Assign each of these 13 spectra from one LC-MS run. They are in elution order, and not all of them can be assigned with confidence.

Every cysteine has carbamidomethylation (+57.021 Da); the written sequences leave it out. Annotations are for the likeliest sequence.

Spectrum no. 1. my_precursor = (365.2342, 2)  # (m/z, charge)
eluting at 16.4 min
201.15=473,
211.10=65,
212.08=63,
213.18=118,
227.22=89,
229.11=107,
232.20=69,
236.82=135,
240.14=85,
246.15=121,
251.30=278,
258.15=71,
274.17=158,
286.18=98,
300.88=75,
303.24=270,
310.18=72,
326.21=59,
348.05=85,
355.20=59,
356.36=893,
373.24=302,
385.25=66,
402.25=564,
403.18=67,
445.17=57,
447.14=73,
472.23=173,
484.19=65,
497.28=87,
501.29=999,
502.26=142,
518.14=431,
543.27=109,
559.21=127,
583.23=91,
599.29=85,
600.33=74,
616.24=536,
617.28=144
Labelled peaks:
| m/z | ion |
|---|---|
| 229.11 | y2-NH3 |
| 246.15 | y2 |
| 310.18 | b4-H2O |
| 356.36 | parent-H2O 2+ |
| 402.25 | y4 |
| 403.18 | y4 M+1 |
| 484.19 | b6 |
| 583.23 | b7 |
ID: AGAKGVVK
P(correct): 0.50
Precursor neutral mass: 728.454 Da

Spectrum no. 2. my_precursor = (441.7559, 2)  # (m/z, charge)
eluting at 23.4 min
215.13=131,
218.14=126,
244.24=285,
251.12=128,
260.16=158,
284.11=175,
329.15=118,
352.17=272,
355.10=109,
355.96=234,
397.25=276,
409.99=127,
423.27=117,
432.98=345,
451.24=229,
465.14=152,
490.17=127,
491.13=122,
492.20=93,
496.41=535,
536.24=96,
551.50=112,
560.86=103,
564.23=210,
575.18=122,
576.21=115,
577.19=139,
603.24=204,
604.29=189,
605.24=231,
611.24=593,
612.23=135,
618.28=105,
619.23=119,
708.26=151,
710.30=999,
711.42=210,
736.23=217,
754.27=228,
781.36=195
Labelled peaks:
| m/z | ion |
|---|---|
| 260.16 | y2 |
| 397.25 | y3 |
| 432.98 | parent-H2O 2+ |
| 496.41 | y4 |
| 605.24 | b6-H2O |
| 611.24 | y5 |
| 612.23 | y5 M+1 |
| 710.30 | y6 |
| 711.42 | y6 M+1 |
| 736.23 | b7 |
| 781.36 | y7 |
ID: TAVDVHLK
P(correct): 0.99
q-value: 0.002
Protein: Probable membrane transporter protein YtnM (ytnM, O34430)
Precursor neutral mass: 881.497 Da

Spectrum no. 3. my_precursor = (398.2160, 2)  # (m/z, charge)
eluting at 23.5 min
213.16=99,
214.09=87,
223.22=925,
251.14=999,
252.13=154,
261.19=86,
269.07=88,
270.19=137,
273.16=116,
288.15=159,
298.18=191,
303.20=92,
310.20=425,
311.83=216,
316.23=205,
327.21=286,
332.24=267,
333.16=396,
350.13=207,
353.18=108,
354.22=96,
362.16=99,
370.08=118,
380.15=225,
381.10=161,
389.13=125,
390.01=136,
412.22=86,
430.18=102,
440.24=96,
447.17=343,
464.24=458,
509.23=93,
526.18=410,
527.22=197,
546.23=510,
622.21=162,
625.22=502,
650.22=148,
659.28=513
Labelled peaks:
| m/z | ion |
|---|---|
| 270.19 | b3 |
| 310.20 | y2 |
| 389.13 | parent-H2O 2+ |
| 509.23 | y4-NH3 |
| 526.18 | y4 |
| 625.22 | y5 |
ID: GLVSEYK
P(correct): 0.75
Precursor neutral mass: 794.417 Da

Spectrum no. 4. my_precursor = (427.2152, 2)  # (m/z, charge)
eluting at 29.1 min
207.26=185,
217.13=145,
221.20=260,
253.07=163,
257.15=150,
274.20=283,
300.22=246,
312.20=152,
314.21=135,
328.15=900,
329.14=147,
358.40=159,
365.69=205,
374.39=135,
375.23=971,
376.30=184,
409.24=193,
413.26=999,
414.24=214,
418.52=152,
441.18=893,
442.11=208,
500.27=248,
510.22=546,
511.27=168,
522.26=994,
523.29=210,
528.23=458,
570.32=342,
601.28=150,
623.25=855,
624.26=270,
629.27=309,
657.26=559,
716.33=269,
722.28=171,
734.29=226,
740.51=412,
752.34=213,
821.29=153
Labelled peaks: no ion series assigned
ID: unidentified
Precursor neutral mass: 852.416 Da

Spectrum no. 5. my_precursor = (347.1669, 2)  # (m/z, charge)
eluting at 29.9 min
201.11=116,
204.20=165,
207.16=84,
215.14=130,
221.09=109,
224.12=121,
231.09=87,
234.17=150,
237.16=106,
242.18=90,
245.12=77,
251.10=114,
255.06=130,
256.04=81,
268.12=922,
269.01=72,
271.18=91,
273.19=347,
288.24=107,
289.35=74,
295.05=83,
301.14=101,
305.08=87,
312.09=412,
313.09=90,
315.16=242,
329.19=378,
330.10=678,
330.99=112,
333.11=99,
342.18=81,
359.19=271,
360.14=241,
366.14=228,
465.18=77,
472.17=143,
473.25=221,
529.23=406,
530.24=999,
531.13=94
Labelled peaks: no ion series assigned
ID: unidentified
Precursor neutral mass: 692.319 Da

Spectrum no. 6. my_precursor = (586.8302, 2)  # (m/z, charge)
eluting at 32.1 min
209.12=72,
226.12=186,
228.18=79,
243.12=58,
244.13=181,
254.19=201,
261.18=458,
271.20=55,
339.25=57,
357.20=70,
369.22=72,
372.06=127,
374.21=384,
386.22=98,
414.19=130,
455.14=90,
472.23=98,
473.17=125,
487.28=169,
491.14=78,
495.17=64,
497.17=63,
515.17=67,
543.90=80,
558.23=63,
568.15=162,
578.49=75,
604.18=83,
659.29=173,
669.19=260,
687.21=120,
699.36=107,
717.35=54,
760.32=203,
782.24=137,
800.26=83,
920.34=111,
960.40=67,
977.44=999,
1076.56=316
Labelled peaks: no ion series assigned
ID: unknown
Precursor neutral mass: 1171.646 Da

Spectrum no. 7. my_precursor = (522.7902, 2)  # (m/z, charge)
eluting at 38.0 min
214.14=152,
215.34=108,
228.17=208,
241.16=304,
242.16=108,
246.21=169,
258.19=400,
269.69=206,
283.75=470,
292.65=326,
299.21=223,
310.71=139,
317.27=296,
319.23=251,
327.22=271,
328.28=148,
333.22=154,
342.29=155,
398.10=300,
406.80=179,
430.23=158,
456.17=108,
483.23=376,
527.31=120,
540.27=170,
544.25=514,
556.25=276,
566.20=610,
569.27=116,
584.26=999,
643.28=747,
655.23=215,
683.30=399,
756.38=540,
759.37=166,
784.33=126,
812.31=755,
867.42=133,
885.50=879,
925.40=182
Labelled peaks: no ion series assigned
ID: no peptide assigned
Precursor neutral mass: 1043.566 Da

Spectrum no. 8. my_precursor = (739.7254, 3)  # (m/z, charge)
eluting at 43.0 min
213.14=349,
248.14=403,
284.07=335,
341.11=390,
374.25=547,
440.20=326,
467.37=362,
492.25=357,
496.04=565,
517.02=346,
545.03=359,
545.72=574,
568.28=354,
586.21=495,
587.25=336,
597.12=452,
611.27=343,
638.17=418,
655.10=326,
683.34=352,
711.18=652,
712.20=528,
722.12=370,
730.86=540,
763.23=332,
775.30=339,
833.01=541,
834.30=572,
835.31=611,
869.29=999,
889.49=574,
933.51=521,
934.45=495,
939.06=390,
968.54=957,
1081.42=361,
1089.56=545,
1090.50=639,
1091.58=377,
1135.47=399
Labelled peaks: no ion series assigned
ID: no peptide assigned
Precursor neutral mass: 2216.154 Da

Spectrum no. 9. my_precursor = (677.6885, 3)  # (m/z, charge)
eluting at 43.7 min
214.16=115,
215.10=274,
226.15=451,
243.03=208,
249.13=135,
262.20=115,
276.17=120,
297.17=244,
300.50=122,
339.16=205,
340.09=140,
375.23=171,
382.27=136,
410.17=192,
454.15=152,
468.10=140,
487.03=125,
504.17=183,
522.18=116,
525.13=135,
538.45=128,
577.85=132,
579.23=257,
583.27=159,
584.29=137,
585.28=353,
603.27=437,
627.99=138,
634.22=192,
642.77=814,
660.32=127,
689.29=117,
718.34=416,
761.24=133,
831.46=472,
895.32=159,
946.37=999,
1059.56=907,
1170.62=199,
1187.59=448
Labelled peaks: no ion series assigned
ID: not identified
Precursor neutral mass: 2030.044 Da

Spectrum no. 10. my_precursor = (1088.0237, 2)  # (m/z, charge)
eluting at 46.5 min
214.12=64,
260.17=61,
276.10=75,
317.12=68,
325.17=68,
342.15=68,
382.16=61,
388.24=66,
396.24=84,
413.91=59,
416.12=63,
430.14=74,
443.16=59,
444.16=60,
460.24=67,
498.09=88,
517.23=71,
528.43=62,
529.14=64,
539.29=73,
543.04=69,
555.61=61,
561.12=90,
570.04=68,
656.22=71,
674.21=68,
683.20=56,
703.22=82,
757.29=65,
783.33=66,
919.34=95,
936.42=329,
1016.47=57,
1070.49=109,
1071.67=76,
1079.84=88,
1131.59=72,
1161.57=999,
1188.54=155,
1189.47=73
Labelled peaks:
| m/z | ion |
|---|---|
| 260.17 | y2 |
| 388.24 | y3 |
| 517.23 | y4 |
| 570.04 | b6-NH3 |
| 683.20 | b7-NH3 |
| 703.22 | y5 |
| 919.34 | y7 |
| 1079.84 | parent-NH3 2+ |
| 1131.59 | y9 |
| 1188.54 | y10 |
| 1189.47 | y10 M+1 |
ID: GNVGMQIVTSGPDSEWEQIK
P(correct): 0.90
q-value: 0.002
Protein: Major cardiolipin synthase ClsA (clsA, P71040)
Precursor neutral mass: 2174.033 Da

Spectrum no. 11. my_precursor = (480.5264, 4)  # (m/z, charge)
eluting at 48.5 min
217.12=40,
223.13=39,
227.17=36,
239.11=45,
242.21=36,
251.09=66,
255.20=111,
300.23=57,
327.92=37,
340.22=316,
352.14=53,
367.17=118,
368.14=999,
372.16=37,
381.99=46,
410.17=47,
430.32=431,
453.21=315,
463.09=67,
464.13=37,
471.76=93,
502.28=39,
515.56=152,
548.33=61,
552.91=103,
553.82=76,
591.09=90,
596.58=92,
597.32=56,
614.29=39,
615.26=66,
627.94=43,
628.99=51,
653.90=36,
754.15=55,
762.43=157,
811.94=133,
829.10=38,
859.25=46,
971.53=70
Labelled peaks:
| m/z | ion |
|---|---|
| 372.16 | y3 |
| 614.29 | y5 |
| 754.15 | y12 2+ |
| 811.94 | y13 2+ |
| 971.53 | y8 |
ID: IALDYMLKPFINKPQK
P(correct): 0.80
Precursor neutral mass: 1918.076 Da

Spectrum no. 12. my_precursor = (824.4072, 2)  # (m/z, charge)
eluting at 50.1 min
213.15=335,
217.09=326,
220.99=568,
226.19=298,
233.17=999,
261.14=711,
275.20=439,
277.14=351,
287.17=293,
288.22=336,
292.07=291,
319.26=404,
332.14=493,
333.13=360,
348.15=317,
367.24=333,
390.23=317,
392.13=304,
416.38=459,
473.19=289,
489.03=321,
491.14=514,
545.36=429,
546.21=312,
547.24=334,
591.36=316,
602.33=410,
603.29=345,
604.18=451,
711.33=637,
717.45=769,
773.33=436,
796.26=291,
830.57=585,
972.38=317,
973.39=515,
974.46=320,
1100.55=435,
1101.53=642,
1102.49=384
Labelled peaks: no ion series assigned
ID: none found
Precursor neutral mass: 1646.800 Da

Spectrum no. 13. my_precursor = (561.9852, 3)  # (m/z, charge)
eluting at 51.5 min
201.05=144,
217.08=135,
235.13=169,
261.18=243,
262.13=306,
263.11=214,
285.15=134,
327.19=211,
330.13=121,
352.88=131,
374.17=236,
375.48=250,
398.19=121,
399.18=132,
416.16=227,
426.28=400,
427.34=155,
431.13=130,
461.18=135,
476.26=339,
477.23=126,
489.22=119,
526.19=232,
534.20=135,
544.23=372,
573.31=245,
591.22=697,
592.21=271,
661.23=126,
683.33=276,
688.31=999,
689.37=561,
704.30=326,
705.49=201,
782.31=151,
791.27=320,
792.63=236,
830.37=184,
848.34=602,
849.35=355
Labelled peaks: no ion series assigned
ID: unassigned
Precursor neutral mass: 1682.934 Da

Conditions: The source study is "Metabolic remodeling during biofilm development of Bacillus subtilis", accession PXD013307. The sample was sourced from Bacillus subtilis subsp. subtilis NCIB 3610 = ATCC 6051 = DSM 10. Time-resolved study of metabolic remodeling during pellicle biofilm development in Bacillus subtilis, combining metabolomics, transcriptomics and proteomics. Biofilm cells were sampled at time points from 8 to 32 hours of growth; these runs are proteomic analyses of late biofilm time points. The sample: strain: NCIB 3610; material: pellicle biofilm cells; time: 28 h. Proteins were subjected to digestion with trypsin. Fragmentation was done with HCD. Fragments were measured at unit resolution, so match them within 0.5 m/z.